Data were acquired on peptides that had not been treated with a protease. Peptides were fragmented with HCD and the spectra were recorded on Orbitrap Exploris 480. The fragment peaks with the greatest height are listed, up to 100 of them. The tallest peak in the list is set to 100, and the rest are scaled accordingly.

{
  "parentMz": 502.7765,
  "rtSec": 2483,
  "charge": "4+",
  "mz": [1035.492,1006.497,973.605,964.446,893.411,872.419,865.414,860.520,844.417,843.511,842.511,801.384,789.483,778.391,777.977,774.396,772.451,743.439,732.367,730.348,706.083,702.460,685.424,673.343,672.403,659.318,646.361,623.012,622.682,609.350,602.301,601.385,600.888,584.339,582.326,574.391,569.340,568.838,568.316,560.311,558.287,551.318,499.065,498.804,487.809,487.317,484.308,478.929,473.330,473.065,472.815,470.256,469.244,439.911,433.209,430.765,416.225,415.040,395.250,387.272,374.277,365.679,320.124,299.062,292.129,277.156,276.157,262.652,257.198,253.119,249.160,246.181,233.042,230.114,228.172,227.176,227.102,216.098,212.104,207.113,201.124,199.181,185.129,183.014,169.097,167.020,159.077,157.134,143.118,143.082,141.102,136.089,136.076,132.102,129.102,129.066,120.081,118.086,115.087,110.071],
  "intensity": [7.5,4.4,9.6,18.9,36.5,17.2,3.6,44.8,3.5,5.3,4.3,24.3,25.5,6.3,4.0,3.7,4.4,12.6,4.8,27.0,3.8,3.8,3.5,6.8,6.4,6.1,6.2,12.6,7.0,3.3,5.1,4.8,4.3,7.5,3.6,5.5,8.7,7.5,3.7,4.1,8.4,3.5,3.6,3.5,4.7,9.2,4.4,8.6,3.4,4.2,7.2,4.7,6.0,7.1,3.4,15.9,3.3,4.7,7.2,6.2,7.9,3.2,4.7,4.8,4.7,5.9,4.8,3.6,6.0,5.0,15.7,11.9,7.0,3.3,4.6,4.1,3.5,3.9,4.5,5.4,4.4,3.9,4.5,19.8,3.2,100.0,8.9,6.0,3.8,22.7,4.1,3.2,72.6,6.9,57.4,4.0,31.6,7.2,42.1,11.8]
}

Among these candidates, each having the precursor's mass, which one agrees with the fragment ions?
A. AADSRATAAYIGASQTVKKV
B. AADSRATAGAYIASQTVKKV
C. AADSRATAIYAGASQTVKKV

B; AADSRATAGAYIASQTVKKV.

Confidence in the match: 0.95
Peak assignments: immonium Y at 136.08, y8 at 860.52, a2 at 115.09, y7 at 789.48, b9 at 801.38, b2 at 143.08, b10 at 872.42, y8++ at 430.77, y18+++ M+1 at 623.01, y2 at 246.18, y9 at 973.61, y10++ M+1 at 569.34, y3 at 374.28, y10++ at 568.84, y17+++ at 584.34, b11 at 1035.49, y1 at 118.09, y7++ at 395.25, y18+++ at 622.68, y19+++ at 646.36, y5 at 574.39, int(GAY) at 292.13, y2-H2O at 228.17, y7-NH3 at 772.45, y8-H2O at 842.51, y6 at 702.46, y6-NH3 at 685.42, int(SRAT) at 416.23, a3 at 230.11